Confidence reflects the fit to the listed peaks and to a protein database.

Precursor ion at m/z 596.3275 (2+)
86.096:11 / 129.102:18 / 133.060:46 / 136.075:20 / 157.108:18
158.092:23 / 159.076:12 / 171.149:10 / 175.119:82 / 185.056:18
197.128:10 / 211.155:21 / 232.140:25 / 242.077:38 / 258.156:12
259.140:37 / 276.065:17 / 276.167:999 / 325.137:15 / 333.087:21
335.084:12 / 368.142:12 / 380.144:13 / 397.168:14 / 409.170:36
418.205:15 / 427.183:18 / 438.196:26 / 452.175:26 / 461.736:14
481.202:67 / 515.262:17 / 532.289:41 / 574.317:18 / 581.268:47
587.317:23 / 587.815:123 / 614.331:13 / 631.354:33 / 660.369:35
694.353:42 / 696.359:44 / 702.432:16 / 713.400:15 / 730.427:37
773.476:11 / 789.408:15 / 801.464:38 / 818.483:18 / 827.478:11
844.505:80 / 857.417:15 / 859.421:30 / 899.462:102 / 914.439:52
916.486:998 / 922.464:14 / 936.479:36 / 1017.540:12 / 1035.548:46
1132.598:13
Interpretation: RVFEVVADTR
Probability: 0.99
Modifications: none; Chemical formula: C52H86N16O16; Calculated mass: 1190.6408 Da; Error: -0.3 ppm; Intensity explained: 75%; Protein match: K(+) efflux antiporter 3 (KIW84_072687, A0A9D4VLY1); Taxon: Pisum sativum; Precursor neutral mass: 1190.640 Da
Explained peaks:
- 157.11: y1-H2O
- 158.09: y1-NH3
- 175.12: y1
- 258.16: y2-H2O
- 259.14: y2-NH3
- 276.17: y2
- 515.26: b4-NH3
- 532.29: b4
- 587.32: parent-H2O^2+
- 587.82: parent-NH3^2+
- 614.33: b5-NH3
- 631.35: b5
- 660.37: y6
- 702.43: a6
- 713.40: b6-NH3
- 730.43: b6
- 789.41: y7
- 801.46: b7
- 899.46: b8-NH3
- 916.49: b8
- 936.48: y8
- 1017.54: b9
- 1035.55: y9
Likely also present: DC[+57.0215]GYIYNER [z=2] - b2 276.07, b3 333.09, y3 418.21, y4 581.27, y5 694.35, y6 857.42, y7 914.44

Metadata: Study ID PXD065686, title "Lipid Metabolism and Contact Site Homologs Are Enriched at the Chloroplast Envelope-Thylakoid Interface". Source species: Lathyrus oleraceus. The sample: material: chloroplast membrane fraction; extract: sucrose gradient membrane fraction, in-gel tryptic digest. Enzyme used for proteolysis: trypsin. What were the spectra measured on? Orbitrap Eclipse.